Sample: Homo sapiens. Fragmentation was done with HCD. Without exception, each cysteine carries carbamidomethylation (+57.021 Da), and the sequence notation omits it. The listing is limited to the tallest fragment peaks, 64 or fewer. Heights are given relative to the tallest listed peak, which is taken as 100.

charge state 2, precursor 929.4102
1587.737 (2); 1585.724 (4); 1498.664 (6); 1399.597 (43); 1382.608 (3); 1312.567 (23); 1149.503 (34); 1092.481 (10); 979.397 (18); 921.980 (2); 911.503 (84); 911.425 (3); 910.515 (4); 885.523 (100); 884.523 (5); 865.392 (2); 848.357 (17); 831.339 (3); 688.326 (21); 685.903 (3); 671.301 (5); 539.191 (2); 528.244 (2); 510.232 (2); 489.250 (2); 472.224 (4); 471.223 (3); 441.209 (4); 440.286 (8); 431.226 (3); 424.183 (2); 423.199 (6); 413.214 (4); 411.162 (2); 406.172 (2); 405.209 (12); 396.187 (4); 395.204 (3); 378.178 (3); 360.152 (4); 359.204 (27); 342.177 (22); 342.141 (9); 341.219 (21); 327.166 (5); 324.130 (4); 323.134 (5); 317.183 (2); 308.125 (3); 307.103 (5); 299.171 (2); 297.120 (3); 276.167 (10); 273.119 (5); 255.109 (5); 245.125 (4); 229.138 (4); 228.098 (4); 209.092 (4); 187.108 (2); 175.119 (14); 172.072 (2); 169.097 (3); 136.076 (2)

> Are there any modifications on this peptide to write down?
None.

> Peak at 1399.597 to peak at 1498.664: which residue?
The step is 99.067; valine (V) has residue mass 99.068 and matches it.

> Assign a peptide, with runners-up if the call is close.
  GGGTSVSYGLMCPADETR - very strong

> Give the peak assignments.
  136.076 imm Y
  169.097 internal-PA
  172.072 b3
  175.119 y1
  187.108 internal-SV
  245.125 a4
  255.109 b4-H2O
  273.119 b4
  276.167 y2
  308.125 internal-SYG
  342.141 b5-H2O
  360.152 b5
  405.209 y3
  441.209 b6-H2O
  528.244 b7-H2O
  671.301 y6-NH3
  688.326 y6
  848.357 y7
  979.397 y8
  1092.481 y9
  1149.503 y10
  1312.567 y11
  1399.597 y12
  1498.664 y13

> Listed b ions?
b3, b4 and b5.